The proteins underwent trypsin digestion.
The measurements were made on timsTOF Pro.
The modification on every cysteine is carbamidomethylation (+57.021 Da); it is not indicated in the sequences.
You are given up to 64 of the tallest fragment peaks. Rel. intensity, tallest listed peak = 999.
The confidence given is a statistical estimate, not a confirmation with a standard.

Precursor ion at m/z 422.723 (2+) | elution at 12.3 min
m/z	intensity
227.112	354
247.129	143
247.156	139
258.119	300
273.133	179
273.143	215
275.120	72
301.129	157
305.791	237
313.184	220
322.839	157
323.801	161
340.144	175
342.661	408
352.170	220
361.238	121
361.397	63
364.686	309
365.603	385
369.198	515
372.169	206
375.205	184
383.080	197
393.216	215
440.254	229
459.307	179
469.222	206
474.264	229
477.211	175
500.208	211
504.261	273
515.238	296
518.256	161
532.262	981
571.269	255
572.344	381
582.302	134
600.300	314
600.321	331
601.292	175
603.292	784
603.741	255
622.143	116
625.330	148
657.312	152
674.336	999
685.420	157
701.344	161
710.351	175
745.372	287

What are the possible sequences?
{"VAAAYHGR": "99%"}

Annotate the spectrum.
369.198 y3 +HGR
532.262 y4 +Y
603.292 y5 +A
674.336 y6 +A
745.372 y7 +A
313.184 b4
352.170 y3-NH3
515.238 y4-NH3
258.119 y4-NH3++
657.312 y6-NH3

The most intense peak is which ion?
m/z 674.336 is y6: the last 6 residues (AAYHGR), charge 1+.

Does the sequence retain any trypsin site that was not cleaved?
The peptide contains none.

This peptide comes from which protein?
NADP-dependent malic enzyme (CCNA_03663, A0A0H3CFK2), residues 372 to 379.